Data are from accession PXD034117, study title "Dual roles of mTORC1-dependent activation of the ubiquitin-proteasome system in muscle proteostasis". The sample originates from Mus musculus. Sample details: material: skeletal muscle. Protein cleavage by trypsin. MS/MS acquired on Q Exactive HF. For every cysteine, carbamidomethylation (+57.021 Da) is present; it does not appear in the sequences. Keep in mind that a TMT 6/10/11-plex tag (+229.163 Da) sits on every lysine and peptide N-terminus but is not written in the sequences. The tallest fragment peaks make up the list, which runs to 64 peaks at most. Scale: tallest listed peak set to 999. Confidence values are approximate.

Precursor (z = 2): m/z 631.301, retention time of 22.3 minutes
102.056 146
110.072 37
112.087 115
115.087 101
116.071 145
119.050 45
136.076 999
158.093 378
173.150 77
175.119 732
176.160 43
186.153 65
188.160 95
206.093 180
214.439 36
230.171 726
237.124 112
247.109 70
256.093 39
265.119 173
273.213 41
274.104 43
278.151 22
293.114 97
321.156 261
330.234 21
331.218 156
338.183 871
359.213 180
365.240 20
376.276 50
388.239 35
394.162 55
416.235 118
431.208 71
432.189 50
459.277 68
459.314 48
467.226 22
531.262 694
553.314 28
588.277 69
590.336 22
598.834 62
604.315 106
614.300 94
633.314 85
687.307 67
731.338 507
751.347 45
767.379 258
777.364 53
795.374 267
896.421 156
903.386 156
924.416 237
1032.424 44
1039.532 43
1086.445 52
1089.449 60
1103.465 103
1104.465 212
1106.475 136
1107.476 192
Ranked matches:
1. EGDTYEYR (near certain)
Calculated mass: 1260.5825 Da; Share of listed intensity explained: 75%; Backbone bonds with an ion: 6 of 7; From protein: Titin (Ttn, A2ASS6); Taxon: Mus musculus
Interpreted peaks: 136.076 = immonium Y | 338.183 = y2 | 175.119 = y1 | 230.171 = whole tag | 531.262 = b3 | 731.338 = y5 | 158.093 = y1-NH3 | 795.374 = b5 | 321.156 = y2-NH3 | 767.379 = a5 | 924.416 = b6 | 359.213 = b1 | 265.119 = internal-TY | 331.218 = a1 | 896.421 = a6 | 903.386 = y7 | 102.056 = immonium E | 416.235 = b2 | 112.087 = immonium R-NH3 | 237.124 = internal-TY-CO | 293.114 = internal-YE | 614.300 = b4-H2O | 247.109 = internal-TY-H2O | 394.162 = internal-TYE | 777.364 = b5-H2O | 274.104 = internal-GDT | 256.093 = internal-GDT-H2O | 388.239 = a2 | 467.226 = y3